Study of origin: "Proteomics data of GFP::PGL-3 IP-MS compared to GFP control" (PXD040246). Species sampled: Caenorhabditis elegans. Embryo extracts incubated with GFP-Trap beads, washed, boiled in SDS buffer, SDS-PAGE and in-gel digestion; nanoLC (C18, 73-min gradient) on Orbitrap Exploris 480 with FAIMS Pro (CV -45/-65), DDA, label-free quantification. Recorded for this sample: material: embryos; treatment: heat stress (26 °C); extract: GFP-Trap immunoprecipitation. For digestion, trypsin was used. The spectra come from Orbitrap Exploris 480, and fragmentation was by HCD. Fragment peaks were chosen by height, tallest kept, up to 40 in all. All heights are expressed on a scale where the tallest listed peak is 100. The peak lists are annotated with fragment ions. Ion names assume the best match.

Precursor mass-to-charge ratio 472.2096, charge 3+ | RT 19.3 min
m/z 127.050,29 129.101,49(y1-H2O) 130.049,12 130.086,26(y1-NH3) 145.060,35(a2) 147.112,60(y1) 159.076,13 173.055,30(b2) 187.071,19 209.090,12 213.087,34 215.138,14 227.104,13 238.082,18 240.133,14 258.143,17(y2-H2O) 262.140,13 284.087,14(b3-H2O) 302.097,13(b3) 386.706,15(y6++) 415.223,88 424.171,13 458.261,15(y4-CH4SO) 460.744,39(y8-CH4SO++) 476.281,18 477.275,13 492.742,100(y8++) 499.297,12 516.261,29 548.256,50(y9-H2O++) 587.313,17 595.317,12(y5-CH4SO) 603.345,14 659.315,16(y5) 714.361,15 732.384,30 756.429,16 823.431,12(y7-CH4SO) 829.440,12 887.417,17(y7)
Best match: DGEEPDLHM(ox)VEK, 99%
Calculated mass: 1413.6082 Da
Share of listed intensity explained: 53%
Source protein: T-complex protein 1 subunit zeta (cct-6, P46550)
Location: 182-193
Protein's organism: Caenorhabditis elegans
Order not shown by the fragments: D1-G2, H8-E11